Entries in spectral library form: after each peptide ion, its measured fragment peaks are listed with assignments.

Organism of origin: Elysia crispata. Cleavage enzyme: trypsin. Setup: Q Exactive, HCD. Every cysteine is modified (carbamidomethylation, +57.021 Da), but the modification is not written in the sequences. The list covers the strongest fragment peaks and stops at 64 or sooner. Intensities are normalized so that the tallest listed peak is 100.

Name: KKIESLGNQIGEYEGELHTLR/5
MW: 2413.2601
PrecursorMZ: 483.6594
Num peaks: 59
172.115 33
173.128 29
175.119 37 y1
183.148 14
184.032 8
185.128 21
185.165 12
187.071 38
187.145 9
196.070 9
199.181 18
201.123 13
210.149 16
215.139 9
217.137 77
221.128 51
225.083 8
226.082 16
227.175 15
235.342 8
245.132 29
247.109 19
254.654 11 y4-18^2+
265.119 32
280.829 14
288.203 19 y2
293.113 26
298.213 23
336.002 10
337.211 17
350.136 24 int. GEY
354.240 24
355.225 24
359.699 11
373.235 23
389.249 46 y3
413.217 10 int. LGNQ
444.270 13
451.741 11
467.327 30
485.335 34
491.776 15
499.788 13 b9^2+
506.314 13
526.311 70 y4
559.289 23 y9^2+
617.335 21
617.713 12
639.400 46 y5
718.387 61
756.460 16 b7
768.438 20 y6
789.385 81
825.458 100 y7
878.291 12
885.482 15
902.470 34
954.498 52 y8
1117.556 18 y9
Estimated confidence: almost certain

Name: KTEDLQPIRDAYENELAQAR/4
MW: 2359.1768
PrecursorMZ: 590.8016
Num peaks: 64
166.060 3
173.129 4
175.119 22 y1
183.149 5
185.128 4 int. LA
185.165 4
187.108 4
197.128 6
199.181 6
200.103 5 int. AQ
201.123 3
215.139 10 int. EL-28
220.109 5
226.083 8 int. EN-18
226.119 6 int. QP
229.130 4 y2-17
237.135 6
243.134 4 int. EL
244.093 3 int. EN
244.165 3
246.156 8 y2
297.158 3
340.161 3
346.126 4 int. TED
357.189 5 y3-17
359.193 3 b3
360.237 6
374.216 22 y3
428.223 8 y4-17
445.252 100 y4
456.210 3 b4-18
474.220 11 b4
541.306 3 b9^2+
553.308 3 int. PIRDA
558.335 43 y5
587.304 11 b5
604.333 10
669.379 3
675.386 6
687.374 9 y6
697.352 3 b6-18
698.345 4
702.379 3
715.360 4 b6
716.361 8
724.363 3
780.393 5 b13^2+
788.470 5
801.423 7 y7
837.410 4 b14^2+
837.916 6 b14^2+ isotope
845.412 11
893.923 3
902.454 3
916.525 8
959.459 9
1029.625 3
1030.602 3
1071.481 7
1088.492 8
1112.570 3
1161.634 3
1201.606 3
1331.611 3
Estimated confidence: almost certain